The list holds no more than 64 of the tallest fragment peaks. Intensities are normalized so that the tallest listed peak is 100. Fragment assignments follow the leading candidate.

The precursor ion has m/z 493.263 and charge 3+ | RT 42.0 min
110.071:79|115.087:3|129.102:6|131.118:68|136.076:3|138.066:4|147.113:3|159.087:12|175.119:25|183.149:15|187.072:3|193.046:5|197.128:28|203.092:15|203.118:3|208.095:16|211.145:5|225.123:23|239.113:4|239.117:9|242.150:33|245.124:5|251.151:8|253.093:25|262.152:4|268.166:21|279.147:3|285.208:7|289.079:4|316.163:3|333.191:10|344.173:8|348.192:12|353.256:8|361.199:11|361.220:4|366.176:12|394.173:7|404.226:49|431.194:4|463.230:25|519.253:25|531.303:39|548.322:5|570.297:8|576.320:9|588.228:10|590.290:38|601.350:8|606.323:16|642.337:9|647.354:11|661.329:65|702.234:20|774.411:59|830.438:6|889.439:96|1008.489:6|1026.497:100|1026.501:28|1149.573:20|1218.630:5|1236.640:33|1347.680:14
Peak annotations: y1 (175.119), y2 (262.152), y3 (333.191), y4 (404.226), y5 (519.253), y6 (590.290), y7 (661.329), y8 (774.411), y9 (889.439), y10 (1026.497), y11²⁺ (570.297), y12 (1236.640), b2 (242.150), y2-NH3 (245.124), y3-NH3 (316.163), y10-H2O (1008.489), y12-H2O (1218.630), b2-NH3 (225.123), int(PL-CO) (183.149), int(AD) (187.072), int(PL) (211.145), int(LH) (251.151), int(HD) (253.093), int(LHD) (366.176), int(PLHD) (463.230), int(PLHDLA) (647.354), immonium H (110.071)
Sequence: LQPLHDLAADAASR
Posterior probability: 0.99
Mods: none; Chemical formula: C63H104N20O21; Backbone bonds with an ion: 12 of 13; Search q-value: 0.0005; Residues the ladder does not order: L1-Q2

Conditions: Sample origin: Acipenser baerii. Egg proteins extracted in urea/CHAPS lysis buffer; FASP digestion with TCEP/MMTS and trypsin; Evosep One 88 min gradient on C18 AQ column; Orbitrap Exploris 480 data-dependent acquisition, top 40, HCD NCE 30%. The enzyme used for digestion was trypsin. Recorded on Orbitrap Exploris 480.